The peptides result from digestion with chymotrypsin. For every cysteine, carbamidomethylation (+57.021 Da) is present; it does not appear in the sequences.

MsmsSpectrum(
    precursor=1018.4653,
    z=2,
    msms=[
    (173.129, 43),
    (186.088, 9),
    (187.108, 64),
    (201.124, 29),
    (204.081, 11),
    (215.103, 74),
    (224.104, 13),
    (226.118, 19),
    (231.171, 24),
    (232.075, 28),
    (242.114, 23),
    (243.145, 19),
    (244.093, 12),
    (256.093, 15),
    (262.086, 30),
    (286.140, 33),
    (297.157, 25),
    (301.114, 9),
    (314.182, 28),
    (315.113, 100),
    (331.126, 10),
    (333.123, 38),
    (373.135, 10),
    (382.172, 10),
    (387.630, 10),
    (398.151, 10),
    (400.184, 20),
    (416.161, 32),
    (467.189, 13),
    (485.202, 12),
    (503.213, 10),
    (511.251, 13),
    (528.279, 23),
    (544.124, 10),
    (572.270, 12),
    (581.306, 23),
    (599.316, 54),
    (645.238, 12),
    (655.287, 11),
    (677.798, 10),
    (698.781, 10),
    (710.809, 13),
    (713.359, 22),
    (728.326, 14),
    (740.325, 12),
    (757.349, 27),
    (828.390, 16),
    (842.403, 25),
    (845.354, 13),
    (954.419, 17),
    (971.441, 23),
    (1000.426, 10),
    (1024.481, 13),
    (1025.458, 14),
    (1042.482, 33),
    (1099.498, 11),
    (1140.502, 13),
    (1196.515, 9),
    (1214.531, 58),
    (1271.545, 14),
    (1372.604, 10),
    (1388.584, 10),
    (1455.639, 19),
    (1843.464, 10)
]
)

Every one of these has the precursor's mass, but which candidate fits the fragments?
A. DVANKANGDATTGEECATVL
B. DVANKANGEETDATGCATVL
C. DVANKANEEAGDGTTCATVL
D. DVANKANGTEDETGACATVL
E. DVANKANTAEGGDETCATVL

The answer is C, DVANKANEEAGDGTTCATVL. Matched b and y ions by option: 7 for A, 7 for B, 14 for C, 7 for D and 8 for E.

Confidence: almost certain
Fragment annotation: internal-TCA-H2O at 315.113; b2 at 215.103; a2 at 187.108; b12 at 1214.531; b6 at 599.316; internal-TV-CO at 173.129; internal-TCA at 333.123; b3 at 286.140; b10 at 1042.482; internal-TC at 262.086; internal-TV at 201.124; internal-CA at 232.075; internal-ANK at 314.182; b8 at 842.403; y2 at 231.171; b5 at 528.279; b9 at 971.441; b6-H2O at 581.306; b7 at 713.359; b4 at 400.184; b15-H2O at 1455.639; internal-NK at 243.145; b9-NH3 at 954.419; b13 at 1271.545; b10-NH3 at 1025.458; b15-H2O^2+ at 728.326; b5-NH3 at 511.251; internal-NE at 244.093; internal-CA-CO at 204.081; b11 at 1099.498; b14-H2O^2+ at 677.798; b4-H2O at 382.172; b14 at 1372.604; internal-GDGT at 331.126; internal-NEE at 373.135; internal-AGDG at 301.114; b12-H2O at 1196.515; internal-AN at 186.088